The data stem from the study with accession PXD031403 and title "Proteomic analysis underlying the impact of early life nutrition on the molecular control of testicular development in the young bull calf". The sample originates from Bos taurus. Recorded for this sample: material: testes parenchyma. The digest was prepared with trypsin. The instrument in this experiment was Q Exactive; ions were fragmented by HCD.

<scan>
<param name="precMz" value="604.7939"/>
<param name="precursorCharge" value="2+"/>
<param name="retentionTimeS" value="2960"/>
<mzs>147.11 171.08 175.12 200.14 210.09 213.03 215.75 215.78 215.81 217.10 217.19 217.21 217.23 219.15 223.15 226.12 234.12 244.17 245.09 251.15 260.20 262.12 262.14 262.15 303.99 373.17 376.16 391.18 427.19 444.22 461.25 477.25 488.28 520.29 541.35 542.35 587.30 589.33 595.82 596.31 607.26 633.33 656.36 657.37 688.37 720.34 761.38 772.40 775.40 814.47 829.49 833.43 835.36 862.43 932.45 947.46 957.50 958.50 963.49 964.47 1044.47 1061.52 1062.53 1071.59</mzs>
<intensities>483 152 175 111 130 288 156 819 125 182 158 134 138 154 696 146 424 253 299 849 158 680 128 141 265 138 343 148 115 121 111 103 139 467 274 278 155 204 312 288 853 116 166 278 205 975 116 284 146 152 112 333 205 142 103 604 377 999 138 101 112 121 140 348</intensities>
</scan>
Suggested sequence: FNNLLSEEDK
Match confidence: 0.99
Chemical formula: C52H81N13O20; Intensity explained: 33%; Protein: Serine/threonine-protein kinase Chk2 (CHEK2, Q58DJ9); Position in protein: 486-495; Observed mass: 1207.573 Da
Peaks accounted for: 147.11 is y1, 234.12 is a2, 245.09 is b2-NH3, 262.12 is b2, 262.14 is y2, 373.17 is y3-H2O, 376.16 is b3, 391.18 is y3, 607.26 is y5, 720.34 is y6, 833.43 is y7, 947.46 is b8, 1044.47 is b9-H2O, 1061.52 is y9, 1062.53 is y9 iso1